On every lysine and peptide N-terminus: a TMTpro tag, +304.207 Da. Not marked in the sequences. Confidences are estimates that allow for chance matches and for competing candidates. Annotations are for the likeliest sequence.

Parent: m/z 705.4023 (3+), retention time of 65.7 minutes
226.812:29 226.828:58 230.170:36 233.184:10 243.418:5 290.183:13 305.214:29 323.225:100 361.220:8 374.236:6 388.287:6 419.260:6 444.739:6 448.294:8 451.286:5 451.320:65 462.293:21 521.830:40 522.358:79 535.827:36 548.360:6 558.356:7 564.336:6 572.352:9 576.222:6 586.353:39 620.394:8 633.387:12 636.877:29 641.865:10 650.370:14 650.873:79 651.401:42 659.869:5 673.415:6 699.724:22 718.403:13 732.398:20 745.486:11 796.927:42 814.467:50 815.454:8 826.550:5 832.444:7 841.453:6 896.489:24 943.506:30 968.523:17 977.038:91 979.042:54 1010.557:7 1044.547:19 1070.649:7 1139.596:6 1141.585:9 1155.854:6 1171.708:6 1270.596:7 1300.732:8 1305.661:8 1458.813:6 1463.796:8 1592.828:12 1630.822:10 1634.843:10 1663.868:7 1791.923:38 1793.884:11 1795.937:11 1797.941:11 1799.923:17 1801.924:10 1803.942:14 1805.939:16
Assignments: 451.320 is y1+; 522.358 is y2+; 651.401 is y3+; 814.467 is y4+; 1300.732 is b6+; 650.873 is b6++; 1463.796 is b7+; 732.398 is b7++; 1592.828 is b8+; 796.927 is b8++; 1663.868 is b9+; 832.444 is b9++; 633.387 is y3-H2O+; 641.865 is b6-H2O++; 699.724 is p-NH3+++; 305.214 is intact tag
Putative peptide: ESLSM(+15.99)KYEAK - favoured, 80%
Neutral mass: 2113.185 Da

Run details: The sample under study is from Bdellovibrio bacteriovorus HD100. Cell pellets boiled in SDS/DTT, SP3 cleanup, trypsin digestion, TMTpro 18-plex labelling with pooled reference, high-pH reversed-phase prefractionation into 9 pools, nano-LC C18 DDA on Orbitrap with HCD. Experimental condition: strain: HD100 and K-12 MG1655; material: cell pellet; genotype: wild type; medium: Ca/HEPES buffer. The enzyme used for digestion was trypsin. Measured on Orbitrap Fusion Lumos.